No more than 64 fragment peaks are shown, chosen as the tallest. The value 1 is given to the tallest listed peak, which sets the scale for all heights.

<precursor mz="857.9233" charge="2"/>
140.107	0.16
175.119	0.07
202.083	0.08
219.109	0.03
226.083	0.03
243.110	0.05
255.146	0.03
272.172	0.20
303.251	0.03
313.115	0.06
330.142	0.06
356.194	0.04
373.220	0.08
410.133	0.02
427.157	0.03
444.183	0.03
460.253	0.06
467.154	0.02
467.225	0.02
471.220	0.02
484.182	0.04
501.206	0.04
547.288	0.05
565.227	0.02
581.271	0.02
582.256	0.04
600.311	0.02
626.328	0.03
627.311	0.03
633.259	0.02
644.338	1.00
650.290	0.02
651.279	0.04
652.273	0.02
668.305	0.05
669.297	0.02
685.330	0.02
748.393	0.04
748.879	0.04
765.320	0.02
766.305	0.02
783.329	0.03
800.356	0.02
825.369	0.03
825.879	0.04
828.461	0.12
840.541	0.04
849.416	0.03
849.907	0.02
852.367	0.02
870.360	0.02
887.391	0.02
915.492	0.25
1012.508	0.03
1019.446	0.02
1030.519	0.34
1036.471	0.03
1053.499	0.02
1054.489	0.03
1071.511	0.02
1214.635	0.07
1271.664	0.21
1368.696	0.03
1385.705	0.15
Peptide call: SNQNGK(prop)DSK(prop)PSSTPR (0.90)
Molecular formula: C69H115N23O28
Error: +2.2 ppm
Share of listed intensity explained: 81%
Bond coverage: 13 of 14
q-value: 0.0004
Protein match: Nucleophosmin (NPM1, P06748)
Location: 207-221
Precursor neutral mass: 1713.832 Da
Peaks accounted for: 644.34 -> y(6), 1030.52 -> y(9), 915.49 -> y(8), 1271.66 -> y(11), 272.17 -> y(2), 1385.71 -> y(12), 828.46 -> y(7), 373.22 -> y(3), 202.08 -> b(2), 175.12 -> y(1), 1214.64 -> y(10), 460.25 -> y(4), 313.12 -> b(3)-17, 330.14 -> b(3), 547.29 -> y(5), 243.11 -> int NQ, 668.31 -> b(6)-17, 501.21 -> b(5), 484.18 -> b(5)-17, 748.88 -> y(13)-17^2, 356.19 -> y(3)-17, 626.33 -> y(6)-18, 1012.51 -> y(9)-18, 444.18 -> b(4), 849.42 -> prec-17^2, 627.31 -> y(6)-17, 1054.49 -> b(9)-17, 783.33 -> b(7)-17, 255.15 -> y(2)-17, 427.16 -> b(4)-17, 800.36 -> b(7), 1071.51 -> b(9), 870.36 -> b(8)-17, 685.33 -> b(6), 471.22 -> int NGK(prop)D, 887.39 -> b(8), 1053.50 -> b(9)-18

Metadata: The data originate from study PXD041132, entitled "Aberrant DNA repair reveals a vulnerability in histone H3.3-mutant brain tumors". The sample was prepared from Homo sapiens. The sample: strain: U2OS; material: cells (histone gel bands from total extract). The peptides come from proteins digested with trypsin. For these measurements the instrument was Q Exactive HF and fragmentation was done by HCD.